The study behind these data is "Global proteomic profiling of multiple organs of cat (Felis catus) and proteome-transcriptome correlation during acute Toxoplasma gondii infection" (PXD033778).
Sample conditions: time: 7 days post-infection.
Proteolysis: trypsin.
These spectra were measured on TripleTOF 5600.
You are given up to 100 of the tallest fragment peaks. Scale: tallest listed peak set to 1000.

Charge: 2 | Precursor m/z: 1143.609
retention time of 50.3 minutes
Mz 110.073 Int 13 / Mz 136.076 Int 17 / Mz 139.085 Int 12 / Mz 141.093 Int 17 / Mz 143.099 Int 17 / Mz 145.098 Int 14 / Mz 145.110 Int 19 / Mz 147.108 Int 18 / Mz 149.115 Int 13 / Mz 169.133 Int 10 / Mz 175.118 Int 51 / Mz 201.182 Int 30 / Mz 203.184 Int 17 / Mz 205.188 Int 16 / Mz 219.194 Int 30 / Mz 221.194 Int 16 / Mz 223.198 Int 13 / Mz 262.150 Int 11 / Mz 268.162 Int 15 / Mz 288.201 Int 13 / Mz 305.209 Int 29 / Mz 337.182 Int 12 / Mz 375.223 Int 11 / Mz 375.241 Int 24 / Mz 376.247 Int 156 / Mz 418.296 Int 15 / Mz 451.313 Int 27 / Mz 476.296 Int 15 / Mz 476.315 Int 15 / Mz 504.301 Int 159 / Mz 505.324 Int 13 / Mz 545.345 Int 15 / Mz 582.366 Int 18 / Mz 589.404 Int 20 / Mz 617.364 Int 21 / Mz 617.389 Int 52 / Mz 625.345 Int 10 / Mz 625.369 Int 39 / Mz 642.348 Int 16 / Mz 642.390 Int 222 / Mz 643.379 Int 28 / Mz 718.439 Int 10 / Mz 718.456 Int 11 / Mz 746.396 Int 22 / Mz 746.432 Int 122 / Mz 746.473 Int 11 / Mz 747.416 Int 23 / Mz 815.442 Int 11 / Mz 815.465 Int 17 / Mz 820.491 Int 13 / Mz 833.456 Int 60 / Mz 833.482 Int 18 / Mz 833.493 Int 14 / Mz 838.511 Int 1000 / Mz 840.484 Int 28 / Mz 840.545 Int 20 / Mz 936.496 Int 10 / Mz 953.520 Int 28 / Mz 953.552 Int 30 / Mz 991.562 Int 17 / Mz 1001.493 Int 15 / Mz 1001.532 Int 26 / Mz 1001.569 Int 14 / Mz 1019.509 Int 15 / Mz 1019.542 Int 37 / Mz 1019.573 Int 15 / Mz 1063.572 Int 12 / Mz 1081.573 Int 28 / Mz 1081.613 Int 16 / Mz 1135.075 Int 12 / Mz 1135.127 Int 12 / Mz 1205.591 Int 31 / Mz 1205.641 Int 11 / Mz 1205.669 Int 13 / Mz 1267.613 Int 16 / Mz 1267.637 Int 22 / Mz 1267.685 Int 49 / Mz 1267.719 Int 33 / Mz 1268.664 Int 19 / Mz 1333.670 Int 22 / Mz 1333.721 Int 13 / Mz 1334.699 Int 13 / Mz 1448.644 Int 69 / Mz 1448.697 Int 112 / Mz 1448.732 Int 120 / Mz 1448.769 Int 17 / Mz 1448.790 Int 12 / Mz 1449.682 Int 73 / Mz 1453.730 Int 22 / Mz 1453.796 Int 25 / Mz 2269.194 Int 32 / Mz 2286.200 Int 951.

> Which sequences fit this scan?
[iTRAQ8plex]-AQLESWWQDPVPGLSLR (99%)

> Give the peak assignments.
175.118  y1+
268.162  int. PGL
288.201  y2+
305.209  cleaved tag
375.241  y3+
376.247  b1+
476.315  a2+
504.301  b2+
545.345  y5+
589.404  a3+
617.389  b3+
625.345  y11-H2O++
625.369  y6-NH3+
642.390  y6+
718.439  a4+
746.432  b4+
815.465  b5-H2O+
820.491  y8-H2O+
833.456  b5+
838.511  y8+
953.552  y9+
1001.532  b6-H2O+
1019.542  b6+
1063.572  y10-H2O+
1081.613  y10+
1205.641  b7+
1267.685  y11+
1333.670  b8+
1448.697  b9+
1453.730  y12+
2286.200  p+